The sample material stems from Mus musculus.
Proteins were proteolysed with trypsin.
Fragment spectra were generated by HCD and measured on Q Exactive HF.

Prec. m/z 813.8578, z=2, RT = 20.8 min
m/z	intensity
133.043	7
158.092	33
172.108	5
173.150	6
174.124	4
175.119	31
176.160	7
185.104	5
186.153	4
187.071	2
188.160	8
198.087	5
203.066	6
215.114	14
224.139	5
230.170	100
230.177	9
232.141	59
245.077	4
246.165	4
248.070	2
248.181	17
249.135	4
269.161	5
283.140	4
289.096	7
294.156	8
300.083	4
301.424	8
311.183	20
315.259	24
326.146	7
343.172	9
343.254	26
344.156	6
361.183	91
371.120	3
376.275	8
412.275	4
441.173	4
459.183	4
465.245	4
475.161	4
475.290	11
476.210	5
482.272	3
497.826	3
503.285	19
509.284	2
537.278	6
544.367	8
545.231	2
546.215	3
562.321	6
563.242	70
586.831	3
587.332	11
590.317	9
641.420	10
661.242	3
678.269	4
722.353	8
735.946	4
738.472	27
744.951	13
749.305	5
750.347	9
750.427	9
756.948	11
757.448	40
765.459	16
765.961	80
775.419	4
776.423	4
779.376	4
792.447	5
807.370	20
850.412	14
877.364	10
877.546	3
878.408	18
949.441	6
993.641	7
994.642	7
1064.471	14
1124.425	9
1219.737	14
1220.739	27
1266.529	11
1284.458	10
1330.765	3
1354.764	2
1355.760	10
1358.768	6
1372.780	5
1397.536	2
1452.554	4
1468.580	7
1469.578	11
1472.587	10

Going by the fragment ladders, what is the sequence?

The neutral mass of the precursor (m/z 813.8578, 2+) is 1625.701 Da.

y ladder, starting at 19.018 for water plus a proton, read from the C-terminus:
y1 175.119: +156.101 = R
y2 232.141: +57.022 = G
y3 361.183: +129.042 = E
y4 476.210: +115.027 = D
y5 563.242: +87.032 = S
y6 678.269: +115.027 = D
y7 749.305: +71.036 = A
y? 877.364: +128.059 = a mass that would fit Q, or A + G
y? 1124.425: +247.061 = a mass that would fit C(+57.02) + S
y? 1284.458: +160.033 = C(+57.02)
MH+ - last y ion: 342.25 = L/I with the terminal +229.16

b ions, from the N-terminus, starting at a proton (1.007):
b1 343.254: +342.247 = L/I with the terminal +229.16
b2 503.285: +160.031 = C(+57.02)
b3 590.317: +87.032 = S
b4 750.347: +160.030 = C(+57.02)
b5 807.370: +57.023 = G
b6 878.408: +71.038 = A
b7 949.441: +71.033 = A
b8 1064.471: +115.030 = D
b10 1266.529: +202.058 = a mass that would fit A + M, or D + S
Delta (MH+ - H2O - last b): 342.17 = a mass that would fit R + W

The spectrum is assigned to (tmt)-LC(cam)SC(cam)GAADSDEGR, calculated mass 1625.698 Da. Caveat: nothing in these steps tells L from I.

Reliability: 0.99
Fragment ions: 133.043 [imm. C(cam)], 158.092 [y1-NH3], 175.119 [y1], 187.071 [AD internal], 203.066 [DS internal], 215.114 [y2-NH3], 230.170 [intact tag], 232.141 [y2], 245.077 [DE internal], 248.070 [C(cam)S internal], 289.096 [C(cam)GA internal], 315.259 [a1], 343.172 [y3-H2O], 343.254 [b1], 344.156 [y3-NH3], 361.183 [y3], 459.183 [y4-NH3], 475.290 [a2], 476.210 [y4], 503.285 [b2], 545.231 [y5-H2O], 546.215 [y5-NH3], 562.321 [a3], 563.242 [y5], 590.317 [b3], 661.242 [y6-NH3], 678.269 [y6], 722.353 [a4], 749.305 [y7], 750.347 [b4], 779.376 [a5], 807.370 [b5], 850.412 [a6], 877.364 [y9], 878.408 [b6], 949.441 [b7], 1064.471 [b8], 1124.425 [y11], 1266.529 [b10], 1284.458 [y12]